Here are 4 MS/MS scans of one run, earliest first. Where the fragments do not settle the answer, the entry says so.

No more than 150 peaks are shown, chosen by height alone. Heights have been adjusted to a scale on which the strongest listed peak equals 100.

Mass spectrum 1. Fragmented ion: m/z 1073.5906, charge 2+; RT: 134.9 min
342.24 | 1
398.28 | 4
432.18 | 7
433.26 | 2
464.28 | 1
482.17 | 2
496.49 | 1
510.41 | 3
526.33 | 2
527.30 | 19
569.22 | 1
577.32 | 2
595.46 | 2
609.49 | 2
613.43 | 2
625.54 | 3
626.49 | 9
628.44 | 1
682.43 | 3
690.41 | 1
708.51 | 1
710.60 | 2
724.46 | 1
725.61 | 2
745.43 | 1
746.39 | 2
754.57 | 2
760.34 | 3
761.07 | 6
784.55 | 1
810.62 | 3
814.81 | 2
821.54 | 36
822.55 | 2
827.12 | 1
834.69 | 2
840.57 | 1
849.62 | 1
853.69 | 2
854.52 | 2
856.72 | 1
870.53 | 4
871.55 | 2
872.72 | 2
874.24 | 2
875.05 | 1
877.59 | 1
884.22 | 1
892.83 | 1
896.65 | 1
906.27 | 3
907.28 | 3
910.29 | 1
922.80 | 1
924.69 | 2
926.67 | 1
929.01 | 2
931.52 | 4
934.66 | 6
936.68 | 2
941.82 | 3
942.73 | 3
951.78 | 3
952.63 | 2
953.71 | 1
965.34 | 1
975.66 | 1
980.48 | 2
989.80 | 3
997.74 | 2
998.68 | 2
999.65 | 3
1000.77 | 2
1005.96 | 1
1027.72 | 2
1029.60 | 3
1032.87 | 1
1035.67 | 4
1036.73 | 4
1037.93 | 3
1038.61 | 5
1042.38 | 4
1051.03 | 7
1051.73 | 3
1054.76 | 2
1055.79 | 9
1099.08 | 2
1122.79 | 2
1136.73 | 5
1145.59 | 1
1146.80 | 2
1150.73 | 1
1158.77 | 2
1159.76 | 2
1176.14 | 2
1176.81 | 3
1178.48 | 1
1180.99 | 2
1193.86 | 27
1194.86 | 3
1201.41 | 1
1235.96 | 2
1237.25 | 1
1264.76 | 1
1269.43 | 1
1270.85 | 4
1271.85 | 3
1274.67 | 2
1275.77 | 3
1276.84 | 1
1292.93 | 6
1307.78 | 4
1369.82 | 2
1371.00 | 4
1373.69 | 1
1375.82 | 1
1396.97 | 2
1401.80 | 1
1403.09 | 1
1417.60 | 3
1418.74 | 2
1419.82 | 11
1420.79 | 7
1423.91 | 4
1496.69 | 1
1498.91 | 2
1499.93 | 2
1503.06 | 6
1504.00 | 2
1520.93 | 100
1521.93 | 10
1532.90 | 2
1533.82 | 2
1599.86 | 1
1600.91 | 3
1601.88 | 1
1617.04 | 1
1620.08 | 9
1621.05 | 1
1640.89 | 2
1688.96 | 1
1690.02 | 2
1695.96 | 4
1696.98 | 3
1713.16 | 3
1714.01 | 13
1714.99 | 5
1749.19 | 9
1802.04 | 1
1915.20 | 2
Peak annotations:
398.28  b3
510.41  b4-NH3
527.30  b4
609.49  b5-NH3
626.49  b5
761.07  y14++
810.62  y15++
821.54  y7
822.55  y7 isotope
934.66  y8
1035.67  y9
1136.73  y10
1176.81  y11-NH3
1193.86  y11
1275.77  y12-NH3
1276.84  y12-NH3 isotope
1292.93  y12
1307.78  b12-H2O
1423.91  y13
1503.06  y14-H2O
1520.93  y14
1521.93  y14 isotope
1620.08  y15
1621.05  y15 isotope
1749.19  y16
1915.20  b17
Best match: [+57.0215]-NLIEVPMVGTTIPHEIIGR, 70%

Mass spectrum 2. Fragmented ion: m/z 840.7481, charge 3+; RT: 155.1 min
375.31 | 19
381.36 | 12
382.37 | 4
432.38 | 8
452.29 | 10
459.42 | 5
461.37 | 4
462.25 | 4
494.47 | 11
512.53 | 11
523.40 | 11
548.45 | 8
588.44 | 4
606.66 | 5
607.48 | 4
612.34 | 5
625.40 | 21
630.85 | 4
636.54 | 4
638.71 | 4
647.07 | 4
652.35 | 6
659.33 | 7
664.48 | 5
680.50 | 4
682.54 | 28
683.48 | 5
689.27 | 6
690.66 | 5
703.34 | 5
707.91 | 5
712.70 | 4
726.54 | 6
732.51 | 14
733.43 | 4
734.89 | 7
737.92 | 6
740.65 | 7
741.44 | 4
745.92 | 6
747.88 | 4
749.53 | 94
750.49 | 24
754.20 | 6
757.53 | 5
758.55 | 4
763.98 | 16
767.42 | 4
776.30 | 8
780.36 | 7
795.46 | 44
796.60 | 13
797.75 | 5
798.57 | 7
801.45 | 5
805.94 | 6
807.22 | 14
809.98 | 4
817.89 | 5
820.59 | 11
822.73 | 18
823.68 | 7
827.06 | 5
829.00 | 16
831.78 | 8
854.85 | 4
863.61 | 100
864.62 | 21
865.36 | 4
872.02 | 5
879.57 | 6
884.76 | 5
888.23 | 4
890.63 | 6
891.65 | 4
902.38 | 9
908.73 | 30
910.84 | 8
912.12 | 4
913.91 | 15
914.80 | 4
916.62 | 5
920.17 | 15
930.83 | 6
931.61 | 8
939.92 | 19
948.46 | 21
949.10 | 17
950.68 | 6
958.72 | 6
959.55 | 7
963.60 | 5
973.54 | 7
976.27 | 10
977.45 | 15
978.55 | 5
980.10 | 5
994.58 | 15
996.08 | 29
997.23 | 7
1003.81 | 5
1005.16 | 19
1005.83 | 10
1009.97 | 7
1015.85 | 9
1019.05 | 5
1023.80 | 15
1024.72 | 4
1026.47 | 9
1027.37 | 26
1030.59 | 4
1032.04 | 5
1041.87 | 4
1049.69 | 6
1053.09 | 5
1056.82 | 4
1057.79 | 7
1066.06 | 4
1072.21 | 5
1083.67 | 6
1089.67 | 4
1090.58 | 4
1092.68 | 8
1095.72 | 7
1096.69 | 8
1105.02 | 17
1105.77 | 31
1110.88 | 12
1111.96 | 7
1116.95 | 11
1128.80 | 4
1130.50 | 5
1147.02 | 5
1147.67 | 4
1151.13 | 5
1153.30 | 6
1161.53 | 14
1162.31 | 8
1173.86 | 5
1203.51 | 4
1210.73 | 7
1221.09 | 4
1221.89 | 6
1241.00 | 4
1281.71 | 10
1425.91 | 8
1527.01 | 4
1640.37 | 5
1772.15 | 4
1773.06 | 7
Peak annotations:
375.31  y6++
381.36  b4-H2O
382.37  b4-H2O isotope
432.38  y7++
452.29  y3
494.47  b5-H2O
512.53  b5
523.40  y4
548.45  y9++
625.40  b6
652.35  y5
682.54  b7
683.48  b7 isotope
732.51  y6-NH3
733.43  y6-NH3 isotope
749.53  y6
750.49  y6 isotope
763.98  b15++
795.46  b8
796.60  b8 isotope
807.22  y14++
820.59  b16-H2O++
863.61  y7 or y15++
908.73  b9
920.17  y16++
948.46  y17++
977.45  y8-NH3
978.55  y8-NH3 isotope
994.58  y8
1005.16  y18++
1023.80  b10
1024.72  b10 isotope
1095.72  y9
1105.02  y20++
1110.88  b11
1111.96  b11 isotope
1161.53  y21++
1210.73  y10
1281.71  y11
1425.91  b14
1527.01  b15
1772.15  b17
Best match: [+26.0157]-TAISLLGLLDSEADTMNPEANYR, 80%

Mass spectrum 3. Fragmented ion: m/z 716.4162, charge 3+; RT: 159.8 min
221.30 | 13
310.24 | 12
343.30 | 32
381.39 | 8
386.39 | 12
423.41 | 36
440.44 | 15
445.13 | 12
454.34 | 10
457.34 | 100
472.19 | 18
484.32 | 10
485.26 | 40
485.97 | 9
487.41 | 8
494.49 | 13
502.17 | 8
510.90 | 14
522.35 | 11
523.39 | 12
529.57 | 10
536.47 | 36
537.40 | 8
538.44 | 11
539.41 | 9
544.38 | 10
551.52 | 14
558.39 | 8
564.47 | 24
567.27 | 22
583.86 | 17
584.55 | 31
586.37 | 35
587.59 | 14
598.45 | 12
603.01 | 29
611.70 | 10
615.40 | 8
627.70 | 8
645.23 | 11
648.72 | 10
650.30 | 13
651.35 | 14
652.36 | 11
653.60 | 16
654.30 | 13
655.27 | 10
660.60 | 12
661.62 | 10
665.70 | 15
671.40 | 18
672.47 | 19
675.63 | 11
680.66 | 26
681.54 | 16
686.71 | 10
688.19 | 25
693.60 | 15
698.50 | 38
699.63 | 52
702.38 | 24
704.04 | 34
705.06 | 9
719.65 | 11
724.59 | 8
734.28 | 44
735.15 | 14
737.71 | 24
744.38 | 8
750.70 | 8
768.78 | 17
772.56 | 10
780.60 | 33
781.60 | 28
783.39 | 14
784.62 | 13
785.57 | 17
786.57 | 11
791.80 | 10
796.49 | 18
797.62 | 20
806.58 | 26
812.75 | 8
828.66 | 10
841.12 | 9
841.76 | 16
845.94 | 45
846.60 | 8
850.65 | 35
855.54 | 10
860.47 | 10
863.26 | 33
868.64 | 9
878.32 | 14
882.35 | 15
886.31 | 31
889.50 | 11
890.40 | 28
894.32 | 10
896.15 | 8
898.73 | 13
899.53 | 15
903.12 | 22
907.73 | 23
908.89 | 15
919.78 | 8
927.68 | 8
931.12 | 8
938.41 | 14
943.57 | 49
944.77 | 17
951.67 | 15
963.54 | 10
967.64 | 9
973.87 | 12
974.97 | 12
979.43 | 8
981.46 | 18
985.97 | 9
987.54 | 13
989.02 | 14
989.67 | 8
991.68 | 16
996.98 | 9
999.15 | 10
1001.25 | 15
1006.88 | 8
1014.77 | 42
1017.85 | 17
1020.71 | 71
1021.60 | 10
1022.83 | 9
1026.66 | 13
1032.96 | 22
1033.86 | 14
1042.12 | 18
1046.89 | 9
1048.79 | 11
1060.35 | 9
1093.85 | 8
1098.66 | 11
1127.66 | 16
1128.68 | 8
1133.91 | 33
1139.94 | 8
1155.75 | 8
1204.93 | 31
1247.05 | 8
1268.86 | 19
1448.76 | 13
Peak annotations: nothing assigned
Best match: no reliable match

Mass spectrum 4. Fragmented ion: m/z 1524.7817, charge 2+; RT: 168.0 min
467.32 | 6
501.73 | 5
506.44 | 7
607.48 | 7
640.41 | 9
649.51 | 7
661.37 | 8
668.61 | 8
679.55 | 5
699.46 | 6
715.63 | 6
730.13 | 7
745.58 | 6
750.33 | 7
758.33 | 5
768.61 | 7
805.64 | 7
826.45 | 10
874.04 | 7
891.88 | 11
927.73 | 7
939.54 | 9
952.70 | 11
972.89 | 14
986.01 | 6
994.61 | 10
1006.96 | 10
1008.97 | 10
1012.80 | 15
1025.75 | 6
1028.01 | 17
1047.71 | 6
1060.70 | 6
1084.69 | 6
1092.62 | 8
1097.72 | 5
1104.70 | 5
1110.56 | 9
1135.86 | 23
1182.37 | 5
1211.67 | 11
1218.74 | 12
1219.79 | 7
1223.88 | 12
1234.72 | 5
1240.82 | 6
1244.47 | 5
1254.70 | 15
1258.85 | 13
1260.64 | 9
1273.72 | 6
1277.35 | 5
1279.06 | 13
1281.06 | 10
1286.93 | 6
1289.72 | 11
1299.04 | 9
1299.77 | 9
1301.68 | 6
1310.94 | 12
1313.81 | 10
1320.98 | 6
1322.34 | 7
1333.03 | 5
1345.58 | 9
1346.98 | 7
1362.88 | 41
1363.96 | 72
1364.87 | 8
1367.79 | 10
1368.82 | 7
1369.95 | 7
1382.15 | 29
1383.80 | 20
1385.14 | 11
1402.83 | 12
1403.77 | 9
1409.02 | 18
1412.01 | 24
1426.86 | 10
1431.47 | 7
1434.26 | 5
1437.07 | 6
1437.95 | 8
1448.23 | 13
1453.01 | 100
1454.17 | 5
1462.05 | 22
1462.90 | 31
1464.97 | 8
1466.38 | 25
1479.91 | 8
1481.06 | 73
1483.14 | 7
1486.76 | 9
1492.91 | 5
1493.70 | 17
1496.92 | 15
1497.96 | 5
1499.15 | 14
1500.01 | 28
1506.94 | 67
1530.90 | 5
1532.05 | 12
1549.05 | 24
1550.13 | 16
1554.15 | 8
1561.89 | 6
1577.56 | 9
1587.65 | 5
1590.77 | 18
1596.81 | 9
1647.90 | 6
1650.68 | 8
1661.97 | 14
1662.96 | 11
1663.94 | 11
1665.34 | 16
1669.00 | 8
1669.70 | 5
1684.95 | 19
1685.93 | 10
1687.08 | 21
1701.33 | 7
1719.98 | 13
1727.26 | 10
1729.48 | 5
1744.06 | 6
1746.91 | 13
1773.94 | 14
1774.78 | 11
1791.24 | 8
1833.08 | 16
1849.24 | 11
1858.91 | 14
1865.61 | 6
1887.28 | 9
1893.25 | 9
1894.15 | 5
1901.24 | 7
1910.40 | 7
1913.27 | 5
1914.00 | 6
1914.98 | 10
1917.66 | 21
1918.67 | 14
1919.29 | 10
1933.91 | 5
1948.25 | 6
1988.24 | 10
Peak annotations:
501.73  y5
715.63  b6
891.88  y9
1135.86  y11
1240.82  b12-NH3
1362.88  y13
1367.79  b13-H2O
1462.05  y14
1481.06  b14-H2O
1499.15  b14
1530.90  y15-H2O
1549.05  y15
1550.13  y15 isotope
1661.97  y16
1662.96  y16 isotope
1684.95  b16
1685.93  b16 isotope
1901.24  y18-NH3
Best match: NLVFQIGANATQQISVNIEDM[+15.9949]GADALGIK via the M+2 peak, 40% or NLVFQIGAN[+0.9840]ATQQISVNIEDM[+15.9949]GADALGIK via the M+1 peak, 15% or NLVFQIGANATQQ[+0.9840]ISVNIEDM[+15.9949]GADALGIK via the M+1 peak, 5%
A deamidated peptide is hard to tell from a heavier isotope of the unmodified one.

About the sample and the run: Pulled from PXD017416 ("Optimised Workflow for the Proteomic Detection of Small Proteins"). Organism: Bacillus subtilis subsp. subtilis str. 168. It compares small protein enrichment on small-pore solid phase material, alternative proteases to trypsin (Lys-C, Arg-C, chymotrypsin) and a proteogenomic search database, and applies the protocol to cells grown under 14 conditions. The sample: strain: 168 trp+; material: cells; extract: trypsin digest; method: LTQ Orbitrap Elite, CID. Peptides were generated by digestion with trypsin. Ions fragmented via CID. Fragment tolerance: 0.5 m/z.